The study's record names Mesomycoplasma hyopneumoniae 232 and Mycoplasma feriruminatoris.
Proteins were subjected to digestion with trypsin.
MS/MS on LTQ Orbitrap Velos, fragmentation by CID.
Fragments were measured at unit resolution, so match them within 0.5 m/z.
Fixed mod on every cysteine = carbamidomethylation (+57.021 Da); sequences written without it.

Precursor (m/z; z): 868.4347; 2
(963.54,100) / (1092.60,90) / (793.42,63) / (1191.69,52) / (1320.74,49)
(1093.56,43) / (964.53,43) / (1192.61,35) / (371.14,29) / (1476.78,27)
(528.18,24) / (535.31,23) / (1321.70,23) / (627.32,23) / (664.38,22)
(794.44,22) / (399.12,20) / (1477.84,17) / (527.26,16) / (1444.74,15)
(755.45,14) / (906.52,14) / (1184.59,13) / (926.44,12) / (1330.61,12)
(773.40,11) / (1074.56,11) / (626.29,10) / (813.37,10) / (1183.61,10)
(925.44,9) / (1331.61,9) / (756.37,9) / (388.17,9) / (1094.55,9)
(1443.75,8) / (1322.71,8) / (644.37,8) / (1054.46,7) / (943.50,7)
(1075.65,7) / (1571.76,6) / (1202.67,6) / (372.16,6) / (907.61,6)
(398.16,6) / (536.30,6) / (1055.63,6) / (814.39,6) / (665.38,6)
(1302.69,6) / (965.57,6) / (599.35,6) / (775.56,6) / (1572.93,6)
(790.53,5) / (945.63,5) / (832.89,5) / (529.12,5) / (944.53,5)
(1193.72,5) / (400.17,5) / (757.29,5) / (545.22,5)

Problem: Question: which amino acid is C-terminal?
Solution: Lysine, K.

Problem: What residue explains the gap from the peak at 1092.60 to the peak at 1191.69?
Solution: Gap of 99.09 observed, consistent with residue mass 99.07 for valine (V).

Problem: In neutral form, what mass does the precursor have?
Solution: 1734.855 Da, the result of (m/z minus 1.00728) times 2.

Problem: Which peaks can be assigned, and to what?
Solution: 388.17 y(3) or a(4), 398.16 b(4)-18, 399.12 b(4)-17, 400.17 b(4)-17 iso1, 527.26 b(5)-18, 528.18 b(5)-17, 529.12 b(5)-17 iso1, 535.31 y(4), 536.30 y(4) iso1, 545.22 b(5), 626.29 b(6)-18, 627.32 b(6)-17, 644.37 b(6), 664.38 y(5), 665.38 y(5) iso1, 755.45 b(7)-18, 773.40 b(7), 775.56 y(6)-18, 793.42 y(6), 794.44 y(6) iso1, 813.37 b(8)-17, 814.39 b(8)-17 iso1, 906.52 y(7), 907.61 y(7) iso1, 925.44 b(9)-18, 926.44 b(9)-17, 943.50 b(9), 944.53 b(9) iso1, 945.63 y(8)-18, 963.54 y(8), 964.53 y(8) iso1, 1054.46 b(10)-18, 1074.56 y(9)-18, 1092.60 y(9), 1093.56 y(9) iso1, 1183.61 b(11)-18, 1184.59 b(11)-17, 1191.69 y(10), 1192.61 y(10) iso1, 1302.69 y(11)-18, 1320.74 y(11), 1321.70 y(11) iso1, 1330.61 b(12)-18, 1443.75 b(13)-18, 1444.74 b(13)-17, 1476.78 y(13), 1477.84 y(13) iso1, 1571.76 b(14)-18, 1572.93 b(14)-18 iso1

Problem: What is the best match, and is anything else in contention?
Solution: {"QMGVEVEGIEEFIQK": 0.99}

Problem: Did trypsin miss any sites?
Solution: No missed cleavages.